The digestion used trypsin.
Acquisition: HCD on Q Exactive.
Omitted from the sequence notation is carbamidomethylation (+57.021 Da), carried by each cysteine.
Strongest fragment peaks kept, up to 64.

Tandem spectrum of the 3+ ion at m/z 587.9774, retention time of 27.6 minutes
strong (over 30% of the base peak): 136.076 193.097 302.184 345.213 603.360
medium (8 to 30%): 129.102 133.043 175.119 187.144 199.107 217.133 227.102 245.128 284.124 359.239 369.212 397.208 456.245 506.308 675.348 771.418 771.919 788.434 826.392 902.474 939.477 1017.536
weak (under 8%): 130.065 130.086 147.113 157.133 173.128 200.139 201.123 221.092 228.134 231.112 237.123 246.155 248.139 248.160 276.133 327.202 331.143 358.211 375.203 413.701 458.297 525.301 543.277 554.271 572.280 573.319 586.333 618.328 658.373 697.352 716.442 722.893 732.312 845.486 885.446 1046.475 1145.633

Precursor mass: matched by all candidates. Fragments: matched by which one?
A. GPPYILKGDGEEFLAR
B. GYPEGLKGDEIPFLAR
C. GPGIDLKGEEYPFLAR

Answer B: GYPEGLKGDEIPFLAR. b and y ions with a match: 4 for A, 16 for B and 6 for C.

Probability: 0.99
Assignments:
- imm. Y, 136.076
- y1+, 175.119
- a2+, 193.097
- internal-PE-CO, 199.107
- internal-PF-CO, 217.133
- b2+, 221.092
- internal-PE, 227.102
- internal-PF, 245.128
- y2+, 246.155
- internal-PEG, 284.124
- y5++, 302.184
- internal-IPF, 358.211
- y3+, 359.239
- internal-PEGL, 397.208
- y4+, 506.308
- internal-PEGLK, 525.301
- y10++, 573.319
- y5-NH3+, 586.333
- y5+, 603.360
- y12++, 658.373
- y6+, 716.442
- y13++, 722.893
- y14++, 771.418
- y14++ 13C, 771.919
- y7+, 845.486
- y9+, 1017.536
- b10+, 1046.475
- y10+, 1145.633